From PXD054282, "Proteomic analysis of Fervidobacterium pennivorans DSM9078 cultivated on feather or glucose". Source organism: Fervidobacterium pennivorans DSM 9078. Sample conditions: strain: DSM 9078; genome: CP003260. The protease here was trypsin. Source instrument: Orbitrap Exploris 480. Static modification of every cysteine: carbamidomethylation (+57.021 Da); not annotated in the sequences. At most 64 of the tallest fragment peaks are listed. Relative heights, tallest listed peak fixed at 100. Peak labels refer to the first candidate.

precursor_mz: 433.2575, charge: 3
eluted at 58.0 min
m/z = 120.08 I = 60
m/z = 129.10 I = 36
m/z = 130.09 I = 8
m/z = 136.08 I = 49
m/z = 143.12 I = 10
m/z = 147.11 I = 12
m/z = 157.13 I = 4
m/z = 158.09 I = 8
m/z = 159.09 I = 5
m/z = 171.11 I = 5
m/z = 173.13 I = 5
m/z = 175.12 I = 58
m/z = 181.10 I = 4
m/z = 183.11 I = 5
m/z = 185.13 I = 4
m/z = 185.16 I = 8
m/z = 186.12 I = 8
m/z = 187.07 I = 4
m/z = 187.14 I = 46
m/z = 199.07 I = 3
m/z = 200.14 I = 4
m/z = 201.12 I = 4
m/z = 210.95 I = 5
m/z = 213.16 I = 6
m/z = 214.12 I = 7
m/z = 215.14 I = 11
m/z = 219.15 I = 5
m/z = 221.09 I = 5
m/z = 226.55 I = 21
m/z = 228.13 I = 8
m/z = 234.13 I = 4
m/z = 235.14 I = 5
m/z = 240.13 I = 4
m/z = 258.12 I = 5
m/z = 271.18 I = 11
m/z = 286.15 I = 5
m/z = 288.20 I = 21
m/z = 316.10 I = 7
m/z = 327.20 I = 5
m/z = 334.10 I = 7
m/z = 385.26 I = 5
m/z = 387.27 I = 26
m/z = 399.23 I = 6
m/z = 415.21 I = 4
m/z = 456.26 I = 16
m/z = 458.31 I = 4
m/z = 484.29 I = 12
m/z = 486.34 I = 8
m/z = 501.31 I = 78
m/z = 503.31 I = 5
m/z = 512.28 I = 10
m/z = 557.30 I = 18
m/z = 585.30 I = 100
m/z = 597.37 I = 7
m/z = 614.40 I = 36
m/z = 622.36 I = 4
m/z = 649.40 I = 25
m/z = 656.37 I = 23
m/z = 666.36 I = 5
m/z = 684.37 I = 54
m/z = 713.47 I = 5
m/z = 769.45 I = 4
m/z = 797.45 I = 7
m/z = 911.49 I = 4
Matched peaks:
ion	m/z
b5	585.30
y4	501.31
y1	175.12
b6	684.37
y5	614.40
y3	387.27
a6	656.37
y2	288.20
a5	557.30
b4	456.26
y4-NH3	484.29
y2-NH3	271.18
LG-CO internal	143.12
VL-CO internal	185.16
y1-NH3	158.09
NV-CO internal	186.12
LN internal	228.13
b7	797.45
NV internal	214.12
y5-NH3	597.37
b3	399.23
VL internal	213.16
b6-H2O	666.36
y6	713.47
LG internal	171.11
VLN internal	327.20
b2	286.15
b8	911.49
a7	769.45
GE internal	187.07
LN-CO internal	200.14
Top hit: RELGEVLNVIR, probability 0.99
Error: -0.5 ppm | Matched intensity: 60% | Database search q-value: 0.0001 | Taxon: Fervidobacterium pennivorans | Neutral mass: 1296.751 Da | Order not fixed by the main ion series: R1-E2